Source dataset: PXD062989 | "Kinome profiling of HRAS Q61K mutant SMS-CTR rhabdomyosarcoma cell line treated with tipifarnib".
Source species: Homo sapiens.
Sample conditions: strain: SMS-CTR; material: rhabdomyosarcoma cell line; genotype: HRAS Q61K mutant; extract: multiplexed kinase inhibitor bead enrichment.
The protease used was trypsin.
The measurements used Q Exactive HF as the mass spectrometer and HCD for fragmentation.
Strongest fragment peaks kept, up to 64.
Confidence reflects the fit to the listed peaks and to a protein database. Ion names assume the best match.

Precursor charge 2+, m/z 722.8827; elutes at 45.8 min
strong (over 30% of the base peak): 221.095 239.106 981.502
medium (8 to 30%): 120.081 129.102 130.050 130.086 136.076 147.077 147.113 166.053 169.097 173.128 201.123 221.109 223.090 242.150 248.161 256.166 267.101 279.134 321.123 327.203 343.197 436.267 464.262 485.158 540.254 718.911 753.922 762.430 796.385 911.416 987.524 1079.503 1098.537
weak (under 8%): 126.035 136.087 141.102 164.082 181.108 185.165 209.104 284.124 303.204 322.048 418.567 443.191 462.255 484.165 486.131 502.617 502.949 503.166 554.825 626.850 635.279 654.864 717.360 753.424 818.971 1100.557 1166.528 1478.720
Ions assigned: {"immonium F": 120.081, "y1-H2O": 129.102, "y1-NH3": 130.086, "y1": 147.113, "y2": 248.161, "b3": 256.166, "b4": 327.203, "a5": 436.267, "y4": 462.255, "b5": 464.262, "y8": 981.502, "b10": 1098.537, "y9-H2O": 1100.557}
Best match: AALAHPFFQDVTK (prob. 99%)
Modified residues: none | Elemental formula: C68H101N17O18 | Mass error: -0.1 ppm | Backbone bonds with an ion: 7 of 12 | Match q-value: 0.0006 | Taxon: Homo sapiens | Measured neutral mass: 1443.751 Da